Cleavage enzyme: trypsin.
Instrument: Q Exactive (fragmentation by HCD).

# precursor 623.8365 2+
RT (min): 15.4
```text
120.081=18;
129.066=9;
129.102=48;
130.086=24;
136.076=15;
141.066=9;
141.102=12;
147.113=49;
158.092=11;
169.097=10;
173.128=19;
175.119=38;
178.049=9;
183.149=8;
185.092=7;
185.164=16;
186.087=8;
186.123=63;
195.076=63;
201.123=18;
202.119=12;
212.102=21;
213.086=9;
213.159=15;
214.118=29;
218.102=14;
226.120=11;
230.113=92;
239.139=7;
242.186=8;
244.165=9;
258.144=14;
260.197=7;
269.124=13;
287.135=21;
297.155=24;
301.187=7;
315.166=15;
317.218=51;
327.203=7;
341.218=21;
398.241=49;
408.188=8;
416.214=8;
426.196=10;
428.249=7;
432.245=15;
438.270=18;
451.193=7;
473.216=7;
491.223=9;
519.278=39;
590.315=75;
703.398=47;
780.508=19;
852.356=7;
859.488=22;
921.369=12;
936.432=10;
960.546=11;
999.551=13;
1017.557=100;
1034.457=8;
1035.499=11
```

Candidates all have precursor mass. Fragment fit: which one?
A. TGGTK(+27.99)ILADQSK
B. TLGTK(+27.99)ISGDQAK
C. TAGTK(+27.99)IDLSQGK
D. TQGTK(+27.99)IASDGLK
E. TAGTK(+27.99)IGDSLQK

It is D, TQGTK(+27.99)IASDGLK.

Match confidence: very likely
Assignments: y1 +K = 147.113 | y2 +L = 260.197 | y3 +G = 317.218 | y4 +D = 432.245 | y5 +S = 519.278 | y6 +A = 590.315 | y7 +I = 703.398 | y8 +K(+27.99) = 859.488 | y10 +GT = 1017.557 | b2 +TQ = 230.113 | b3 +G = 287.135 | y1-H2O = 129.102 | y1-NH3 = 130.086 | y2-H2O = 242.186 | y10-H2O = 999.551 | b2-H2O = 212.102 | b2-NH3 = 213.086 | b3-H2O = 269.124 | a2 = 202.119 | QG-CO internal = 158.092 | QG internal = 186.087 | TK(+27.99) internal = 258.144 | GTK(+27.99)-H2O internal = 297.155 | GTK(+27.99) internal = 315.166 | K(+27.99)IA internal = 341.218 | GTK(+27.99)I internal = 428.249